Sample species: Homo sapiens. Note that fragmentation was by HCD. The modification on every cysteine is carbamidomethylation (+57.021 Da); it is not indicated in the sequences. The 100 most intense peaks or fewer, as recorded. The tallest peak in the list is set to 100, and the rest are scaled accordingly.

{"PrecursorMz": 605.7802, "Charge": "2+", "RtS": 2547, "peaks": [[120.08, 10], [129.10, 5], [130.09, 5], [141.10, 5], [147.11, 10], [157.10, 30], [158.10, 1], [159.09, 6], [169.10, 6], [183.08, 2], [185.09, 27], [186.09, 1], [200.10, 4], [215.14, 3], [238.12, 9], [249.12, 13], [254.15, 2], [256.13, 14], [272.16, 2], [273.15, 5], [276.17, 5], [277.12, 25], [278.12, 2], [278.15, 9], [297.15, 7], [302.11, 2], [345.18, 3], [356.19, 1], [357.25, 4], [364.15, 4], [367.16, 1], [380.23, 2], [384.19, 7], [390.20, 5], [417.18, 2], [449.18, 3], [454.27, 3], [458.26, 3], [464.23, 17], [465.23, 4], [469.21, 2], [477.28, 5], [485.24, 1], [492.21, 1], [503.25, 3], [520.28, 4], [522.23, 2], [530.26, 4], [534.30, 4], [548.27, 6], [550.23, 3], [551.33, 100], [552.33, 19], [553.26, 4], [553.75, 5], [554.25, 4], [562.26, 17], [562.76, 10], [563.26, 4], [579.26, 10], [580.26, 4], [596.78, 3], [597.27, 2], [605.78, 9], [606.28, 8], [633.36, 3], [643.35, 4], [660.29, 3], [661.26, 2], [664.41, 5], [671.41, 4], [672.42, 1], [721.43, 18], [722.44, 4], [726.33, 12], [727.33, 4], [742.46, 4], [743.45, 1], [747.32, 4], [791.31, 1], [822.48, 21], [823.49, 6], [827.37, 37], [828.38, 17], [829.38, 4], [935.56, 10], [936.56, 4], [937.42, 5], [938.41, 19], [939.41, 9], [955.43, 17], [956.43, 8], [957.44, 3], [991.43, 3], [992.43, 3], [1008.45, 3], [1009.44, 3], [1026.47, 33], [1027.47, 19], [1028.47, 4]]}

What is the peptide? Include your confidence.
* SPAQTFDWMK - 0.99

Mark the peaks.
827.37 y(6), 1026.47 y(8), 157.10 a(2), 185.09 b(2), 1027.47 y(8) isotope, 938.41 y(7)-NH3, 828.38 y(6) isotope, 955.43 y(7), 464.23 y(3), 562.26 y(9) 2+, 256.13 b(3), 249.12 int. TF, 726.33 y(5), 579.26 y(4), 562.76 y(9) 2+ isotope, 120.08 Imm-F, 147.11 y(1), 238.12 b(3)-H2O, 278.15 y(2), 939.41 y(7)-NH3 isotope, 605.78 prec 2+, 956.43 y(7) isotope, 606.28 prec 2+ isotope, 384.19 b(4), 297.15 int. PAQ, 159.09 Imm-W, 169.10 int. PA, 130.09 y(1)-NH3, 553.75 y(9)-NH3 2+, 129.10 y(1)-H2O, 141.10 int. PA-CO, 937.42 y(7)-H2O, 747.32 b(7), 829.38 y(6) 2nd isotope, 465.23 y(3) isotope, 364.15 int. TFD, 727.33 y(5) isotope, 200.10 int. AQ, 580.26 y(4) isotope, 554.25 y(9)-NH3 2+ isotope, 553.26 y(9)-H2O 2+, 957.44 y(7) 2nd isotope, 596.78 prec-H2O 2+, 550.23 int. TFDW, 660.29 int. PAQTFD, 449.18 int. FDW, 1009.44 y(8)-NH3, 1008.45 y(8)-H2O, 469.21 y(7)-H2O 2+, 597.27 prec-NH3 2+, 302.11 int. DW, 492.21 int. QTFD, 356.19 a(4), 158.10 a(2) isotope, 485.24 b(5), 186.09 b(2) isotope, 367.16 b(4)-NH3

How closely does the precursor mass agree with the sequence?
Since the calculated m/z is 605.7817, the error works out to -2.5 ppm.